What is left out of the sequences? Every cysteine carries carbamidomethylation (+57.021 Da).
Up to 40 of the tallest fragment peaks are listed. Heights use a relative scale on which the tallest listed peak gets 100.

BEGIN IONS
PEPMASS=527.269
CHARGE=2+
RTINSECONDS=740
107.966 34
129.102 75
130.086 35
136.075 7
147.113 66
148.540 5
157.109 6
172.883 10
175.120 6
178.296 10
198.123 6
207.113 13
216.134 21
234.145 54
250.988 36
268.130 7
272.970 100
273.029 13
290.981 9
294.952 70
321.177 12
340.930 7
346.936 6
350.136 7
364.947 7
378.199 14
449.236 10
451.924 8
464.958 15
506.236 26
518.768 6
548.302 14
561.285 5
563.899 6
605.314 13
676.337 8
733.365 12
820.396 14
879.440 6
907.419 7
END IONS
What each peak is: 147.113 y1 +K, 234.145 y2 +S, 321.177 y3 +S, 378.199 y4 +G, 449.236 y5 +A, 548.302 y6 +V, 506.236 b4, 676.337 b6 +VA, 733.365 b7 +G, 820.396 b8 +S, 907.419 b9 +S, 129.102 y1-H2O, 130.086 y1-NH3, 216.134 y2-H2O, 350.136 internal AYD, 136.075 Imm-Y
Candidate: RAYDVAGSSK (99%)
Elemental formula: C44H72N14O16
Cleavages seen: 6 of 9
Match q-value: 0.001
Order not shown by the fragments: R1-D4

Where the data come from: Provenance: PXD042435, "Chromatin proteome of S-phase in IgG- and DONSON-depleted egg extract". The biological source of the sample is Xenopus laevis. Sample conditions: material: egg extract replicating chromatin; fraction: band 04. The digesting enzyme was trypsin. The measurements were made on Orbitrap Fusion Lumos.